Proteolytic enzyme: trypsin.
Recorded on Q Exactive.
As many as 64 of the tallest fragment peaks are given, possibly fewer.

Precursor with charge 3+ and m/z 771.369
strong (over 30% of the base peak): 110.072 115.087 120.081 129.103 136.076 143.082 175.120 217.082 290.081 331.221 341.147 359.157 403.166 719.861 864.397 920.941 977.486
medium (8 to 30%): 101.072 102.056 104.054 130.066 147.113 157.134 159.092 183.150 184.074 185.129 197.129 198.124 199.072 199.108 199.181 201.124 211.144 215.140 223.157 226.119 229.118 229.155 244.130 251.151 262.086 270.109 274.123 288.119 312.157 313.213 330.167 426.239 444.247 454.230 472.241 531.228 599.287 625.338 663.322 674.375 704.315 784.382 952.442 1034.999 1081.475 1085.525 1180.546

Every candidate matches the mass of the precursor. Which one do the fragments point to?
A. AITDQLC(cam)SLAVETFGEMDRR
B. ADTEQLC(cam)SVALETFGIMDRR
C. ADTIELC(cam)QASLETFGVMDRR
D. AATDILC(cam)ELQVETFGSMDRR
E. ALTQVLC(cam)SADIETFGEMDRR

(D)
Ion types: b and y; matched: 3 for A, 3 for B, 3 for C, 15 for D and 3 for E.

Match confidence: 0.99
Fragment annotation: {"101.072": "Q immonium", "102.056": "E immonium", "104.054": "M immonium", "115.087": "a2", "120.081": "F immonium", "143.082": "b2", "175.120": "y1", "199.072": "TD-H2O internal", "201.124": "DI-CO internal", "217.082": "TD internal", "226.119": "b3-H2O", "229.118": "DI internal", "244.130": "b3", "262.086": "C(cam)E-CO internal", "270.109": "ATD-H2O internal", "274.123": "LC(cam) internal", "288.119": "ATD internal", "290.081": "C(cam)E internal", "312.157": "TDI-H2O internal", "313.213": "y2-H2O", "330.167": "TDI internal", "331.221": "y2", "341.147": "b4-H2O", "359.157": "b4", "403.166": "LC(cam)E internal", "444.247": "a5", "454.230": "b5-H2O", "472.241": "b5", "531.228": "C(cam)ELQ internal", "599.287": "y10(2+)", "663.322": "y11(2+)", "704.315": "y6-NH3", "719.861": "y12(2+)", "784.382": "y13(2+)", "864.397": "y14(2+)", "920.941": "y15(2+)", "952.442": "y8-NH3", "977.486": "y16(2+)", "1034.999": "y17(2+)", "1081.475": "y9-NH3", "1085.525": "y18(2+)", "1180.546": "y10-NH3"}